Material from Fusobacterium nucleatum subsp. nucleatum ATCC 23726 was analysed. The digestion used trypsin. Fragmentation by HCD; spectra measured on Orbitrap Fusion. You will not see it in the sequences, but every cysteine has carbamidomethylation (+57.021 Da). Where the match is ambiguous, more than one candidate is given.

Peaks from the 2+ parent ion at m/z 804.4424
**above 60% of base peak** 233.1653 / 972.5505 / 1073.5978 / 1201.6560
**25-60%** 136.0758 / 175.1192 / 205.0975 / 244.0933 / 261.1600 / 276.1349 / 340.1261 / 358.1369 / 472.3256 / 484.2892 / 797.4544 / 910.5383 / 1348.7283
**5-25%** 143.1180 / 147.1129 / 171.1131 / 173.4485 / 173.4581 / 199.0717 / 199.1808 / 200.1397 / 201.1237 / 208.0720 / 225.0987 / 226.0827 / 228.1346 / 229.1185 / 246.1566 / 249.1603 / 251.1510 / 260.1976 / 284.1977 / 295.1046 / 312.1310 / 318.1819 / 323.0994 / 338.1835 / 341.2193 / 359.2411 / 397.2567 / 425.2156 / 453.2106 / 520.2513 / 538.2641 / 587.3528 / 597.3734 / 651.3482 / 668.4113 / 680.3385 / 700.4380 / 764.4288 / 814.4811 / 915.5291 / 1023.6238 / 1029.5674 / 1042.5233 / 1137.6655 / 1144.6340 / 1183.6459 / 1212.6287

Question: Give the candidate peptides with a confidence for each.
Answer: ENNLNLLEALSHIK
Estimated confidence: 99%

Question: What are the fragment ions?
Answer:
y1	147.11
b2-H2O	226.08
b2	244.09
y2	260.20
internal-LSH	338.18
b3-H2O	340.13
internal-LNL	341.22
b3	358.14
y3	397.26
b4-H2O	453.21
y4	484.29
y5	597.37
y6	668.41
b6-H2O	680.34
y7	797.45
y8	910.54
y9	1023.62
y10	1137.67